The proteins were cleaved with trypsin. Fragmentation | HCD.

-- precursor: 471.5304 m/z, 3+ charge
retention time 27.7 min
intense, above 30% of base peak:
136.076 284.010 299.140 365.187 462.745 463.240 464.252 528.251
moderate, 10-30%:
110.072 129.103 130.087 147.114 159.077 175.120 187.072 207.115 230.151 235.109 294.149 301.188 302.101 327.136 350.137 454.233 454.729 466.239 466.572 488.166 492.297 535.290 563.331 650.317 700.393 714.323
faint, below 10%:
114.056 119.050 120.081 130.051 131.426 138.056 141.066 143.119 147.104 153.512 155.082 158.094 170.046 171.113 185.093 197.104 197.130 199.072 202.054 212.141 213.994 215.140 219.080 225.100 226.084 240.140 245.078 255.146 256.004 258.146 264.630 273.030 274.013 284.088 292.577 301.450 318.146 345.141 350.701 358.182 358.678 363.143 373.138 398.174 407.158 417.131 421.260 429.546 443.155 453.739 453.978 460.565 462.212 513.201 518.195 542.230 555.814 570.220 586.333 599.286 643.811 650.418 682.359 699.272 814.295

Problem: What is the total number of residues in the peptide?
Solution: 12 residues in total.

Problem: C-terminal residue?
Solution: Lysine, K.

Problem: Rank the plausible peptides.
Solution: YYADGEDAYAM[Oxidation]K
Certainty: high

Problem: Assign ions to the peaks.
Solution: 147.114 -> y1; 294.149 -> y2; 365.187 -> y3; 528.251 -> y4; 264.630 -> y4²⁺; 599.286 -> y5; 714.323 -> y6; 327.136 -> b2; 398.174 -> b3; 513.201 -> b4; 570.220 -> b5; 699.272 -> b6; 814.295 -> b7; 129.103 -> y1-H2O; 130.087 -> y1-NH3; 230.151 -> y2-CH4SO; 301.188 -> y3-CH4SO; 464.252 -> y4-CH4SO; 535.290 -> y5-CH4SO; 650.317 -> y6-CH4SO; 299.140 -> a2; 542.230 -> a5; 284.088 -> internal DGE-H2O; 302.101 -> internal DGE; 350.137 -> internal YAD; 373.138 -> internal ADGE; 407.158 -> internal YADG; 417.131 -> internal DGED; 136.076 -> imm(Y)